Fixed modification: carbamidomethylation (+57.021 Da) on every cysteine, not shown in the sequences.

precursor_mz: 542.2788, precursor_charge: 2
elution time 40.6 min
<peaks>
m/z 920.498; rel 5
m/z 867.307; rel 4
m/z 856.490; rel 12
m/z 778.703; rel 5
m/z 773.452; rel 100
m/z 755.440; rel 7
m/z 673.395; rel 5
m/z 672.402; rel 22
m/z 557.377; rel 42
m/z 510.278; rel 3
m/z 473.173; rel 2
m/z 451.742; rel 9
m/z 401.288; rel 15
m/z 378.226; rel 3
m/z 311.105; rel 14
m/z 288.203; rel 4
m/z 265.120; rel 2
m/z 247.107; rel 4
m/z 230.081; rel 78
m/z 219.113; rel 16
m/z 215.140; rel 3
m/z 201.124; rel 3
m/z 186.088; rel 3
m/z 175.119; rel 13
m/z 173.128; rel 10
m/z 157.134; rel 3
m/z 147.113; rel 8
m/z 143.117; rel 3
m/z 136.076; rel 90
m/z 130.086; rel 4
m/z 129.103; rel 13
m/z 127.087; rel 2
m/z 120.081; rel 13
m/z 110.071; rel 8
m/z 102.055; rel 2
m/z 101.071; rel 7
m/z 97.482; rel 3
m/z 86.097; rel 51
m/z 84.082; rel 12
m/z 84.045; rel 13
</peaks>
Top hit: YM[+15.9949]TDGVLLR (0.99)
Theoretical neutral mass: 1082.5430 Da; Precursor error: +0.0 ppm
Annotation: {"y1": 175.12, "y2": 288.20, "y3": 401.29, "y5": 557.38, "y6": 672.40, "y7": 773.45, "b2": 311.11, "y7-H2O": 755.44, "y7-H2O++": 378.23, "y8-CH4SO": 856.49, "y8-H2O++": 451.74, "b2-CH4SO": 247.11, "prec-CH4SO++": 510.28, "L/I immonium": 86.10, "Y immonium": 136.08}

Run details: Sample species: Paramecium tetraurelia. For digestion, trypsin was used. Recorded on timsTOF Pro 2.